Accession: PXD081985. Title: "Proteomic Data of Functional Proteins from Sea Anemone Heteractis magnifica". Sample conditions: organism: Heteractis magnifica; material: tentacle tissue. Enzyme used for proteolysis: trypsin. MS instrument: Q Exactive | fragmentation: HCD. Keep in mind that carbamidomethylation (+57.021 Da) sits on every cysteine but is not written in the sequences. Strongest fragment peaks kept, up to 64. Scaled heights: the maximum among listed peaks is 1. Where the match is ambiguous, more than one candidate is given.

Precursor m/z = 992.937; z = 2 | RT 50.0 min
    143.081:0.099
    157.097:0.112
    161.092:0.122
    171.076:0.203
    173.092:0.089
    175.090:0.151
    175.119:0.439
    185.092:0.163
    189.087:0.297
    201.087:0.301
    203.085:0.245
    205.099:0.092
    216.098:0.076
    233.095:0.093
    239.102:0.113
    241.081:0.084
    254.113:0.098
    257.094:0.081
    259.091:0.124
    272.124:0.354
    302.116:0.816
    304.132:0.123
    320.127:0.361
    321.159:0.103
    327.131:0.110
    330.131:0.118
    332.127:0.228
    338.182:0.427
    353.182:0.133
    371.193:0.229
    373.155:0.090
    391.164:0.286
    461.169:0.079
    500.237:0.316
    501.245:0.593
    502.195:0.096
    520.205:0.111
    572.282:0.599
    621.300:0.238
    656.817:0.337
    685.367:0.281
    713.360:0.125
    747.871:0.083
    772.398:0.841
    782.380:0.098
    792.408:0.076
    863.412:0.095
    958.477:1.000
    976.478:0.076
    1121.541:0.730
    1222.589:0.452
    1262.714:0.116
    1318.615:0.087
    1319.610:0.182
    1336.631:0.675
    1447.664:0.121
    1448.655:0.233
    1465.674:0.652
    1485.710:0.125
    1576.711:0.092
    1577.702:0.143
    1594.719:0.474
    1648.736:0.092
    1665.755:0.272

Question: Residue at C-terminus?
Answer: Arginine [R].

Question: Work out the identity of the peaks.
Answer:
y1 +R	175.119
y2 +Y	338.182
y3 +Y	501.245
y4 +A	572.282
y5 +L	685.367
y6 +S	772.398
y7 +W	958.477
y8 +Y	1121.541
y9 +T	1222.589
y10 +N	1336.631
y11 +E	1465.674
y12 +E	1594.719
y13 +A	1665.755
b2 +ST	189.087
b3 +M	320.127
b4 +A	391.164
b5 +E	520.205
y2-NH3	321.159
y10-H2O	1318.615
y10-NH3	1319.610
y11-H2O	1447.664
y11-NH3	1448.655
y12-H2O	1576.711
y12-NH3	1577.702
y13-NH3	1648.736
b2-H2O	171.076
b3-H2O	302.116
b4-H2O	373.155
b5-H2O	502.195
a2	161.092
int AE-CO	173.092
int MA-CO	175.090
int AE	201.087
int MA	203.085
int TM-CO	205.099
int NT	216.098
int TM	233.095
int EE-H2O	241.081
int EE	259.091
int TMA	304.132
int YY	327.131
int AEE	330.131
int MAE	332.127
int MAEE	461.169

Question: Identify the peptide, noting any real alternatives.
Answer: STMAEENTYWSLAYYR (confidence 0.99)

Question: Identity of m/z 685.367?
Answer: Peak m/z 685.367 -> y5: the last 5 residues (LAYYR), charge 1+.